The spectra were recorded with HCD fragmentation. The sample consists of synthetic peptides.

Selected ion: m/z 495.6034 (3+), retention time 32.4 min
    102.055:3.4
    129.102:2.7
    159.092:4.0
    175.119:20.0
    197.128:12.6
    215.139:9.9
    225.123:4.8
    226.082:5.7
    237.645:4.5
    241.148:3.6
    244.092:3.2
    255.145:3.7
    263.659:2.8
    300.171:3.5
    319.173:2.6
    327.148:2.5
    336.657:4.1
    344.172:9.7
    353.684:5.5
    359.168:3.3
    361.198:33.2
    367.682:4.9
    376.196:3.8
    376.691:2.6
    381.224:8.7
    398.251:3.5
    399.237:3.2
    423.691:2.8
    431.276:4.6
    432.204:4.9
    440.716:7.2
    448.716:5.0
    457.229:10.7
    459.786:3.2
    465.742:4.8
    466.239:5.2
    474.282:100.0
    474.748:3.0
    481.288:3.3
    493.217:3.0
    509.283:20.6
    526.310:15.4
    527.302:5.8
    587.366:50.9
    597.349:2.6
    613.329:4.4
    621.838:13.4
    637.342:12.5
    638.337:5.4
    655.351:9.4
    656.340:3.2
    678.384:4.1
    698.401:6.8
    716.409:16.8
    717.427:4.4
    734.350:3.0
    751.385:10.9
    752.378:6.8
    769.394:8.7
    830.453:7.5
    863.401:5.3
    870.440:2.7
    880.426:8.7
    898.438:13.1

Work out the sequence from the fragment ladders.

In neutral form, the 3+ precursor at m/z 495.6034 has a mass of 1483.788 Da.

With water plus a proton (19.018) as the starting point, the y ladder from the C-terminus reads:
y1 175.119: +156.101 = R
y2 361.198: +186.079 = W
y3 474.282: +113.084 = L/I
y4 587.366: +113.084 = L/I
y5 716.409: +129.043 = E
y6 830.453: +114.044 = N
End of the y ladder to MH+: 654.34 = an unassigned stretch

b ladder as read from the N-terminus, with a proton (1.007) as the base:
b 399.237: +398.230 = an unassigned stretch
b 655.351: +256.114 = a mass that would fit Q + Q
b 769.394: +114.043 = N
b 898.438: +129.044 = E

So far the sequence reads {398.230}{256.114}NELLWR, with masses in place of the unread parts. L = Leu or Ile.

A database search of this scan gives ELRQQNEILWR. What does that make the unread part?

ELR accounts for the 398.230 gap (calc. 398.228).
QQ accounts for the 256.114 gap (calc. 256.117).
Peptide mass: 1483.790 Da (calculated).

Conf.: 99%
Fragment matches:
ion	m/z
y3	474.28
y4	587.37
y2	361.20
b4-18	509.28
y1	175.12
y5	716.41
int. LRQQ	526.31
y9^2	621.84
b7	898.44
b5-18	637.34
b6-18	751.39
a2	215.14
y2-17	344.17
b5	655.35
b3-18	381.22
b6	769.39
b7-18	880.43
y6	830.45
b7-18^2	440.72
y5-18	698.40
int. NE-18	226.08
b2-18	225.12
y3^2	237.65
y9-17^2	613.33
y10^2	678.38
immonium W	159.09
b6-18^2	376.20
b4-18^2	255.15
int. LW	300.17
int. LRQ	398.25
a1	102.06
int. NE	244.09
b3	399.24
a7	870.44
b6-17^2	376.69
b5-18^2	319.17